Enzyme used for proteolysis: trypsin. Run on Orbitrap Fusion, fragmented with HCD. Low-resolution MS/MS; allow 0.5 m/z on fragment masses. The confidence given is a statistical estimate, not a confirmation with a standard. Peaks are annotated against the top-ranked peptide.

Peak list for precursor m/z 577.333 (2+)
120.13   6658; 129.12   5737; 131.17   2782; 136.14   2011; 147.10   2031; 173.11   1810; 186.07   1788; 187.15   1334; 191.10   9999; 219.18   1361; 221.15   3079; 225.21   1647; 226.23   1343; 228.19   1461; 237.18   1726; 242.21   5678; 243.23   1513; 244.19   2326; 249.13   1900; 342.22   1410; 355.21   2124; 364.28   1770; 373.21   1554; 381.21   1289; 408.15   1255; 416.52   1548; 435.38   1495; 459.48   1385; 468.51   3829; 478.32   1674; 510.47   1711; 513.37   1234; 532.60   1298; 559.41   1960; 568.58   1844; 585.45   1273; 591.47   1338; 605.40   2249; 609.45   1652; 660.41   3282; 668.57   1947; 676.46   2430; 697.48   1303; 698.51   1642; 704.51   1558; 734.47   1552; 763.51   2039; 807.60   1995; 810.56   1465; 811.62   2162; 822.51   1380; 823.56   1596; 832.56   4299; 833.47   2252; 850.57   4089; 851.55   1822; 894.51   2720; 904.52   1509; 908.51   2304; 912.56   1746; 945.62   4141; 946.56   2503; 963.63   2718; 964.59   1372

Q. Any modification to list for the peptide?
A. The answer is no.

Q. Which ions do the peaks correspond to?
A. {"y2 +TA": 191.10, "y5 +SSL": 478.32, "y9": 912.56, "b2 +LQ": 242.21, "b3 +L": 355.21, "b4 +I": 468.51, "b5 +H": 605.40, "b6 +A": 676.46, "b7 +S": 763.51, "b8 +S": 850.57, "b9 +L": 963.63, "y2-H2O": 173.11, "y4-H2O": 373.21, "y9-H2O": 894.51, "b2-NH3": 225.21, "b8-H2O": 832.56, "b9-H2O": 945.62, "precursor-H2O(2+)": 568.58, "b8 isotope": 851.55, "b9 isotope": 964.59}

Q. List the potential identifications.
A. {"LQLIHASSLTA": "confident"}

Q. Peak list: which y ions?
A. y2, y5 and y9.

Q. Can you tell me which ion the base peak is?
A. The identity of the m/z 191.10 peak is y2: the last 2 residues (TA), charge 1+.

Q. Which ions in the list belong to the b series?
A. b2, b3, b4, b5, b6, b7, b8 and b9.

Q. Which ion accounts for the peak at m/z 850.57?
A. Peak at m/z 850.57, assigned b8: the first 8 residues (LQLIHASS), charge 1+.